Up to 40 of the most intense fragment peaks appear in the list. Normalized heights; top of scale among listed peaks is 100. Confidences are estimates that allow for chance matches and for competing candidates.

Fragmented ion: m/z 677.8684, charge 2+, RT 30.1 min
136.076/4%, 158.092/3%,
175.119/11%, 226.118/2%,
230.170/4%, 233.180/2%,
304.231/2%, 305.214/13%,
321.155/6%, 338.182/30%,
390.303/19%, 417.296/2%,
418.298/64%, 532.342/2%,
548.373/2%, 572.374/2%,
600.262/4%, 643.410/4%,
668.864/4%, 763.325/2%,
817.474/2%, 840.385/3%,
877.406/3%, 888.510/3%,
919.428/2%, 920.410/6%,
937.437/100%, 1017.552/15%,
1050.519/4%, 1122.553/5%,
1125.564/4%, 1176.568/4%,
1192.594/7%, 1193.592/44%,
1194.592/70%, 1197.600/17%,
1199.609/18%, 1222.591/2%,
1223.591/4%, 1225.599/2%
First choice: (tmtpro)-LPGASSAEYR, 99%
Chemical formula: C53[13C]7H96N14[15N]2O19
Explained intensity: 59%
Protein match: Son of sevenless homolog 1 (Sos1, Q62245)
Neutral mass: 1353.722 Da
Peak annotations: y1 (175.119) | y2 (338.182) | y8 (840.385) | y9 (937.437) | b1 (418.298) | b3 (572.374) | b4 (643.410) | b6 (817.474) | b7 (888.510) | b8 (1017.552) | y1-17 (158.092) | y2-17 (321.155) | y9-18 (919.428) | y9-17 (920.410) | a1 (390.303) | parent-18(2+) (668.864) | int. PGA (226.118) | immonium Y (136.076) | intact tag (305.214)

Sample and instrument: The sample originates from Mus musculus. Sample details: extract: streptavidin-enriched biotinylated proteins; fraction: fraction 5. Proteins were subjected to digestion with trypsin. The technique used to fragment the peptides was HCD.